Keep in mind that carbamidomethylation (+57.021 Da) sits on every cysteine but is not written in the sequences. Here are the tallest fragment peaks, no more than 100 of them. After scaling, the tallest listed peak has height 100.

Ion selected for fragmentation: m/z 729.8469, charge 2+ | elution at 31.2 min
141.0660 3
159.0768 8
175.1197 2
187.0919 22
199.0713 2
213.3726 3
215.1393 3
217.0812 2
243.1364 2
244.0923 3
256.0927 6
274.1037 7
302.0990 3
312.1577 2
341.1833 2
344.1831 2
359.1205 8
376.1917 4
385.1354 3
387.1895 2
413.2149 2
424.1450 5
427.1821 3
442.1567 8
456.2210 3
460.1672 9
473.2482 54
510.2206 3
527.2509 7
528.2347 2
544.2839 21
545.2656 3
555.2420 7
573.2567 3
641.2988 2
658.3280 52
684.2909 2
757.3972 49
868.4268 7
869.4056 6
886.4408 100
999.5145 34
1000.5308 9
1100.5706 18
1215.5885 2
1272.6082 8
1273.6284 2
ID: GEGDTIEVNAPGGSR (high)
Explained intensity: 88% | Organism: Brucella abortus | Neutral mass: 1457.679 Da | Residues the ladder does not order: G1-E2, G12-S14
Ion assignments: 159.0768 is a(2), 175.1197 is y(1), 199.0713 is internal-DT-H2O, 215.1393 is internal-TI, 217.0812 is internal-DT, 243.1364 is internal-IE, 244.0923 is b(3), 256.0927 is internal-GDT-H2O, 274.1037 is internal-GDT, 302.0990 is internal-EGD, 344.1831 is internal-TIE, 359.1205 is b(4), 376.1917 is y(4), 387.1895 is internal-GDTI, 442.1567 is b(5)-H2O, 456.2210 is y(5)-NH3, 460.1672 is b(5), 473.2482 is y(5), 527.2509 is y(6)-NH3, 544.2839 is y(6), 555.2420 is b(6)-H2O, 573.2567 is b(6), 641.2988 is y(7)-NH3, 658.3280 is y(7), 684.2909 is b(7)-H2O, 757.3972 is y(8), 868.4268 is y(9)-H2O, 869.4056 is y(9)-NH3, 886.4408 is y(9), 999.5145 is y(10), 1100.5706 is y(11), 1215.5885 is y(12), 1272.6082 is y(13)

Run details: Organism(s): Brucella abortus. Recorded for this sample: strain: 104-M; material: cells. For digestion, trypsin was used. Instrument | Q Exactive.